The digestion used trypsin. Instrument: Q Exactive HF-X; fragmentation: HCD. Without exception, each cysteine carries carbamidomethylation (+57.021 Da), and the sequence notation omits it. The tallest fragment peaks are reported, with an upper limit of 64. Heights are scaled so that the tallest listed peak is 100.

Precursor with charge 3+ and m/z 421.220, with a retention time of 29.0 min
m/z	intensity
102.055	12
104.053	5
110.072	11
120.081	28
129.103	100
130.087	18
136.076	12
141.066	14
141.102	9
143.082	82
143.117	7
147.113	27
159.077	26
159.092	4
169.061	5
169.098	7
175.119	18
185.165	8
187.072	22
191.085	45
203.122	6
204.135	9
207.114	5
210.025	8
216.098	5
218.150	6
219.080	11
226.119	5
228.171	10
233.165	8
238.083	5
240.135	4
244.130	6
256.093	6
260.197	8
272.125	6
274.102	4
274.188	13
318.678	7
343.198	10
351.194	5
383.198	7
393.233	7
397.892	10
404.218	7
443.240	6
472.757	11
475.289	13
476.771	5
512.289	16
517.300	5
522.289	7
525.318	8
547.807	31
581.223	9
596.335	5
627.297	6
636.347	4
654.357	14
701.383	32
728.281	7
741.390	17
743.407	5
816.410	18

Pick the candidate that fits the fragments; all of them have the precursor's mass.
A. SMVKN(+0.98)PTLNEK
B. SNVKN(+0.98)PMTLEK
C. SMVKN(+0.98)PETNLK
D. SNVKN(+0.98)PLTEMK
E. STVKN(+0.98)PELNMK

(C)

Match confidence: 99%
Peak identities:
y1 147.113
y2 260.197
y4 475.289
y6 701.383
y6++ 351.194
y7 816.410
y8++ 472.757
y9++ 522.289
b2 219.080
y1-H2O 129.103
y1-NH3 130.087
a2 191.085
int VKN(+0.98) 343.198
E immonium 102.055
M immonium 104.053